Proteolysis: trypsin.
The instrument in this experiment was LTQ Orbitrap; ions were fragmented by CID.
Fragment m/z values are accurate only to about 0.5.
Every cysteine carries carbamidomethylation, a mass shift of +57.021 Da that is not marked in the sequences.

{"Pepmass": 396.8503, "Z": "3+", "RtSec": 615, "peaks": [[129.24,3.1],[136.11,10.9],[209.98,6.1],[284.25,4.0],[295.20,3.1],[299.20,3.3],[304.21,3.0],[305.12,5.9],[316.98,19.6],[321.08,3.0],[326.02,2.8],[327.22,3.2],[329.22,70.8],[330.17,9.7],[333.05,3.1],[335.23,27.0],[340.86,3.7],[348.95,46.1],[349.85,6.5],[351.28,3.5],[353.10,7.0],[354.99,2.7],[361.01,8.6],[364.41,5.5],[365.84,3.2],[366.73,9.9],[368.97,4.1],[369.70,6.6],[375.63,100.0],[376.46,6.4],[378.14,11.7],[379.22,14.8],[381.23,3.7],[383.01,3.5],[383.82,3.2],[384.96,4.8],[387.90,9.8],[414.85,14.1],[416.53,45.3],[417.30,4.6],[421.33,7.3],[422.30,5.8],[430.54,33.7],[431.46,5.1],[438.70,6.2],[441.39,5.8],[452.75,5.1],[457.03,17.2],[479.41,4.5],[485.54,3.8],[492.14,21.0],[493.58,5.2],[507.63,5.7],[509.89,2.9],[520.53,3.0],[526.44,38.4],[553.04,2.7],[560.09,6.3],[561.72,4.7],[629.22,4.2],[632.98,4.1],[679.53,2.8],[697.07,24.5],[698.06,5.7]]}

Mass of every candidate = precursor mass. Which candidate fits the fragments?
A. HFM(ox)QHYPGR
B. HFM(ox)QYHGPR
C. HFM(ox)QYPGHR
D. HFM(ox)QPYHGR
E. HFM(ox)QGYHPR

Select A (HFM(ox)QHYPGR). Matches among the b and y ions: 12 for A, 9 for B, 8 for C, 9 for D and 7 for E.

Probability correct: 99%
Annotation: 136.11 imm. Y, 329.22 y3, 348.95 b5++, 379.22 y6++, 430.54 b6++, 492.14 y4, 526.44 y8++, 560.09 b4, 629.22 y5, 697.07 b5, 698.06 b5 M+1